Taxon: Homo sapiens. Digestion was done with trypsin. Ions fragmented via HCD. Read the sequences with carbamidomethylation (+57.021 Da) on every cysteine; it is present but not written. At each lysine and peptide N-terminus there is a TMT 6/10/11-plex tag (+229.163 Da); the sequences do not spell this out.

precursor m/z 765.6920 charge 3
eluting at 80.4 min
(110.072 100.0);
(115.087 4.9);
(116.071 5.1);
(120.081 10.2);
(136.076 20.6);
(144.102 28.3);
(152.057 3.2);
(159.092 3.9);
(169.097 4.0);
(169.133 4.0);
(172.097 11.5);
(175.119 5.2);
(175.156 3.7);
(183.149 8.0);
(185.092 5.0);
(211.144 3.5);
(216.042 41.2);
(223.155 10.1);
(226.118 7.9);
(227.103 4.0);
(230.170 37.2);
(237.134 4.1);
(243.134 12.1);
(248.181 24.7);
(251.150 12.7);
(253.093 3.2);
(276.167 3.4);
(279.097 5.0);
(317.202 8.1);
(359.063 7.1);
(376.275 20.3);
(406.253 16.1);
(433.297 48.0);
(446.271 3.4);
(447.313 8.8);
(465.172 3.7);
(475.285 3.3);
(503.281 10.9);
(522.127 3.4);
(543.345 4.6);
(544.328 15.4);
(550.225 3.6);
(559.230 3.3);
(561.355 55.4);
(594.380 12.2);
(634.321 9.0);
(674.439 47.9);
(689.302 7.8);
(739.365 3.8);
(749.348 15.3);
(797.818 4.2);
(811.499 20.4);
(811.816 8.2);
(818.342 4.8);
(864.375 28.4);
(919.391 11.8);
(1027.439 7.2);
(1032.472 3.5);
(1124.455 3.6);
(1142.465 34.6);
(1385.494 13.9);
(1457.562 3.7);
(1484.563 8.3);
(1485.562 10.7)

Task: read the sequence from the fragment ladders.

From precursor m/z 765.6920 and charge 3+, the neutral mass comes to 2294.054 Da.

The y ladder begins at 19.018 (water plus a proton) and is read from the C-terminus:
y1 376.275: +357.257 = K(+229.16)
y2 433.297: +57.022 = G
y3 561.355: +128.058 = Q
y4 674.439: +113.084 = L/I
y5 811.499: +137.060 = H
MH+ exceeds the last y ion by 1483.56, corresponding to an open gap

Take a proton (1.007) as the start and read the b series from the N-terminus:
b1 317.202: +316.195 = S with the terminal +229.16
b2 503.281: +186.079 = W
b3 634.321: +131.040 = M
b4 749.348: +115.027 = D
b5 864.375: +115.027 = D
b6 1027.439: +163.064 = Y
b7 1142.465: +115.026 = D
b8 1385.494: +243.029 = Y(+79.97)
b9 1484.563: +99.069 = V

Sequence matched: SWMDDYDY(ph)VHLQGK (theoretical mass 2294.048 Da). The mass differences alone cannot distinguish L from I.

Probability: 99%
Fragment ions: 110.07 Imm-H | 136.08 Imm-Y | 159.09 Imm-W | 216.04 Imm-Y(ph) | 223.16 int(HL-CO) | 230.17 whole tag | 237.13 int(VH) | 251.15 int(HL) | 279.10 int(DY) | 317.20 b1 | 359.06 int(DY(ph)) | 376.28 y1 | 406.25 y5++ | 433.30 y2 | 475.29 a2 | 503.28 b2 | 522.13 int(YDY(ph)) | 543.35 y3-H2O | 544.33 y3-NH3 | 561.36 y3 | 634.32 b3 | 674.44 y4 | 749.35 b4 | 811.50 y5 | 864.38 b5 | 1027.44 b6 | 1124.46 b7-H2O | 1142.47 b7 | 1385.49 b8 | 1484.56 b9 | 1485.56 b9 isotope